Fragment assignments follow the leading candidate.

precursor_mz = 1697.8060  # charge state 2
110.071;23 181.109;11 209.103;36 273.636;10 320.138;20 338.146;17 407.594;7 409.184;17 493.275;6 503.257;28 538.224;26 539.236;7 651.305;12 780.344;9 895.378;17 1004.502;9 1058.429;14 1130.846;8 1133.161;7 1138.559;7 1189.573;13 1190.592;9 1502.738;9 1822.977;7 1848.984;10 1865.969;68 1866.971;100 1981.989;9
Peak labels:
  503.257 y4
  1004.502 y9
  1189.573 y11 +AN
  1865.969 y18
  209.103 b2 +HA
  338.146 b3 +E
  409.184 b4 +A
  538.224 b5 +E
  651.305 b6 +L
  780.344 b7 +E
  895.378 b8 +D
  1058.429 b9 +Y
  320.138 b3-H2O
  181.109 a2
  493.275 internal-PGPIQ
  110.071 imm(H)
  1866.971 y18+i
Putative IDs: {"HAEAELEDYLGDADPGPIQALANATTLDEAQR": "90%"}
Explained intensity: 83%
Cleavages seen: 12 of 31

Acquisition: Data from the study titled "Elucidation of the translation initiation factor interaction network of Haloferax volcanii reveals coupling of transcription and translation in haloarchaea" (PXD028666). Taxon: Haloferax volcanii. Protein cleavage by trypsin. Fragmentation by HCD; spectra measured on LTQ Orbitrap Velos.